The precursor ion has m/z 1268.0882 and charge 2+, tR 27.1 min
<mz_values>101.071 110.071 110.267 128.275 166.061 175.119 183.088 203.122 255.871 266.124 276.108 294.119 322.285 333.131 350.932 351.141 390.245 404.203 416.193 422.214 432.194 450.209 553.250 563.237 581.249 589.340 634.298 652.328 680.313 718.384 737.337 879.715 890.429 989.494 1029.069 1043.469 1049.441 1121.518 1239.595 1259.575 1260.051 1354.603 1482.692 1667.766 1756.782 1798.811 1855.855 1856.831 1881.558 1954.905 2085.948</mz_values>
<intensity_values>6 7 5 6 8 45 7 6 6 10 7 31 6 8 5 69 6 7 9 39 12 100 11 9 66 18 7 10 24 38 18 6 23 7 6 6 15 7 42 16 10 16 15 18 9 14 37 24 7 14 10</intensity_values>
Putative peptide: [+27.9949]-HQGVMVGMGQKDSYVGDEAQSKR
Confidence in the match: 90%
Competing matches: n/a
Theoretical neutral mass: 2534.1642 Da
Error: -0.9 ppm
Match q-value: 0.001
Neutral mass: 2534.162 Da
Stretches of unproven order: G9-Q10, S13-Y14, G16-D17, A19-Q20, S21-K22
Assignments: 101.071 immonium Q | 110.071 immonium H | 166.061 b1+ | 175.119 y1+ | 266.124 a2+ | 276.108 b2-H2O+ | 294.119 b2+ | 333.131 b3-H2O+ | 351.141 b3+ | 390.245 y3+ | 416.193 int(QGVM) | 422.214 a4+ | 432.194 b4-H2O+ | 450.209 b4+ | 553.250 a5+ | 563.237 b5-H2O+ | 581.249 b5+ | 589.340 y5+ | 680.313 b6+ | 718.384 y6+ | 737.337 b7+ | 890.429 y8+ | 989.494 y9+ | 1043.469 y19++ | 1121.518 y21++ | 1239.595 y11+ | 1259.575 p-NH3++ | 1354.603 y12+ | 1482.692 y13+ | 1667.766 y15+ | 1798.811 y16+ | 1855.855 y17+ | 1954.905 y18+ | 2085.948 y19+

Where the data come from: The sample originates from Mus musculus. For digestion, trypsin was used. Tandem mass spectra were obtained on Q Exactive HF by means of HCD fragmentation.